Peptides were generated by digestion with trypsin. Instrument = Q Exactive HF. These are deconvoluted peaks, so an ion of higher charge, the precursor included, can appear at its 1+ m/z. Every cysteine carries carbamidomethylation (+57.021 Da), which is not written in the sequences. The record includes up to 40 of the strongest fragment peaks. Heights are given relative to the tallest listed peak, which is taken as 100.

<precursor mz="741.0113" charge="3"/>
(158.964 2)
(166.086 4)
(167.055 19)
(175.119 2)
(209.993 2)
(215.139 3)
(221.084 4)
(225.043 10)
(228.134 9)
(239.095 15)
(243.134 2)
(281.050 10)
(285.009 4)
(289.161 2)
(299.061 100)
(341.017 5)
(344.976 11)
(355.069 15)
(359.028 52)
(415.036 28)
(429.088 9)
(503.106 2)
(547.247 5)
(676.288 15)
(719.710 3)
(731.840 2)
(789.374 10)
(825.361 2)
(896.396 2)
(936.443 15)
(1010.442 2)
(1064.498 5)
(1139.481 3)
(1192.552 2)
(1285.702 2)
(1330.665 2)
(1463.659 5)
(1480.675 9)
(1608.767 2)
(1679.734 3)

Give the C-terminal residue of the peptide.
Arginine, written R.

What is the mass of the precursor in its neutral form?
Computed: 2220.012 Da. Method: (m/z − 1.00728) × 3.

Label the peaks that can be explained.
175.12 = y1+ +R, 289.16 = y2+ +N, 547.25 = y4+ +EE, 676.29 = y5+ +E, 789.37 = y6+ +I, 936.44 = y7+ +F, 1064.50 = y8+ +Q, 1192.55 = y9+ +Q, 1679.73 = y13+, 228.13 = b2+ +IN

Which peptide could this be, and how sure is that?
ININSPDQM[Oxidation]QQFIEEENR
Reliability: 99%